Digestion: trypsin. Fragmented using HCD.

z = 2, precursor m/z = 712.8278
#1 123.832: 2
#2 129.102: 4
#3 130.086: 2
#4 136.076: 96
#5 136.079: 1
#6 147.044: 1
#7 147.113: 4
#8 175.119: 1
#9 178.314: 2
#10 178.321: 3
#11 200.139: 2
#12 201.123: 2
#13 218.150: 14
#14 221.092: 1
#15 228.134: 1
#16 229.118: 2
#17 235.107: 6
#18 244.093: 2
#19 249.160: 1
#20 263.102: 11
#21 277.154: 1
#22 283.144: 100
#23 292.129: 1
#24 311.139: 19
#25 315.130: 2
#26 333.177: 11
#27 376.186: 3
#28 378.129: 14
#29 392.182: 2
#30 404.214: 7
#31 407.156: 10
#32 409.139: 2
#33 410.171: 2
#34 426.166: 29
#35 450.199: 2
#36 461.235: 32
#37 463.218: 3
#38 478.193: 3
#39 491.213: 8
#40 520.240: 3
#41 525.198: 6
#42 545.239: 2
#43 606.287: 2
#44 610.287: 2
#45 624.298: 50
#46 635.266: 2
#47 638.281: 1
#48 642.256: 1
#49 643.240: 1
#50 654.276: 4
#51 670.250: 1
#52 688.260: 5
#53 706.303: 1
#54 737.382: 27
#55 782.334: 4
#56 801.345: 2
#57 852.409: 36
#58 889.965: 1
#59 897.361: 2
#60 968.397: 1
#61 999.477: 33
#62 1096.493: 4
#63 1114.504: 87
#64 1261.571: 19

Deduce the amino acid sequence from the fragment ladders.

With m/z 712.8278 and charge 2+, the precursor has a neutral mass of 1423.641 Da.

y ladder as read from the C-terminus, with water plus a proton (19.018) as the base:
y1 147.113: +128.095 = K
y2 218.150: +71.037 = A
y3 333.177: +115.027 = D
y4 404.214: +71.037 = A
y5 461.235: +57.021 = G
y6 624.298: +163.063 = Y
y7 737.382: +113.084 = L/I
y8 852.409: +115.027 = D
y9 999.477: +147.068 = F
y10 1114.504: +115.027 = D
y11 1261.571: +147.067 = F
From the last y ion up to MH+: 163.08 = Y

From the N-terminus, the b series, with one proton (1.007) as its origin:
b2 311.139: +310.132 = a gap consistent with F + Y
b3 426.166: +115.027 = D
b5 688.260: +262.094 = a gap consistent with D + F, or M + M
b6 801.345: +113.085 = L/I

The peptide in the match is YFDFDIYGADAK, at 1423.630 Da by calculation. Caveat: nothing in these steps tells L from I.

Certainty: fairly high, 90%
Annotated peaks:
y1-H2O+: 129.102
y1-NH3+: 130.086
immonium Y: 136.076
y1+: 147.113
y2-H2O+: 200.139
y2-NH3+: 201.123
y2+: 218.150
int. YG: 221.092
int. DI: 229.118
int. FD-CO: 235.107
int. GAD: 244.093
int. IY-CO: 249.160
int. FD: 263.102
int. IY: 277.154
a2+: 283.144
int. YGA: 292.129
b2+: 311.139
int. GADA: 315.130
y3+: 333.177
int. FDI: 376.186
int. DFD: 378.129
int. DIY: 392.182
y4+: 404.214
int. YGAD: 407.156
int. FDF: 410.171
b3+: 426.166
y5+: 461.235
int. DFDI: 491.213
int. FDFD: 525.198
y6-H2O+: 606.287
y6+: 624.298
b5-H2O+: 670.250
b5+: 688.260
y7+: 737.382
b6+: 801.345
y8+: 852.409
y9+: 999.477
y10-H2O+: 1096.493
y10+: 1114.504
y11+: 1261.571